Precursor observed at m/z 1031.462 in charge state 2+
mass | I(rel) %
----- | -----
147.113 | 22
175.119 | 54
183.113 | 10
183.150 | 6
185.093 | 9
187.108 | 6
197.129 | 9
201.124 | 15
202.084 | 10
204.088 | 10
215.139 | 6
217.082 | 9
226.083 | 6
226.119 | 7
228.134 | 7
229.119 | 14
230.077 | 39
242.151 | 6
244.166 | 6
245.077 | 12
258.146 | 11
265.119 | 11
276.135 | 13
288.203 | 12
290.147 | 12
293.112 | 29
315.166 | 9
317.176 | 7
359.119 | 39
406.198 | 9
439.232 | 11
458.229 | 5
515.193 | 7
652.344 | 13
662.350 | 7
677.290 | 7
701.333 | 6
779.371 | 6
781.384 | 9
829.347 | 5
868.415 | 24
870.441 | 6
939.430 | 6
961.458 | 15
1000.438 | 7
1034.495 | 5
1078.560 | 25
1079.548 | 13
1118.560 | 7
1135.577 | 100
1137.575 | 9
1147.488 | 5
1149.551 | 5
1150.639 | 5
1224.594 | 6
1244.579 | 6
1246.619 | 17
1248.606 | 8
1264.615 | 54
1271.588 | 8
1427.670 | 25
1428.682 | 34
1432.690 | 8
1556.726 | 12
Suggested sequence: NDEFQYEGPLSENVTYR via the M+1 peak - fairly high; alternatively YEIIQMHFHWGNTDDR - very low
Another sequence also explains some of the peaks.
PTMs: none | Elemental formula: C90H129N23O33 | Share of listed intensity explained: 63% | Bonds covered: 11 of 16 | Measured neutral mass: 2060.909 Da (M+1 peak)
Explained peaks for the leading candidate:
175.119: y1
183.113: internal LS-H2O
201.124: internal LS
202.084: a2
217.082: internal SE
230.077: b2
245.077: internal DE
265.119: internal TY
276.135: internal FQ
293.112: internal YE
315.166: internal NVT
359.119: b3
439.232: y3
652.344: y5
781.384: y6
868.415: y7
1078.560: y9
1118.560: y10-NH3
1135.577: y10
1246.619: y11-H2O
1264.615: y11
1427.670: y12
1428.682: y12 13C

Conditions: The sample was obtained from Schistosoma mansoni. Proteolysis: trypsin.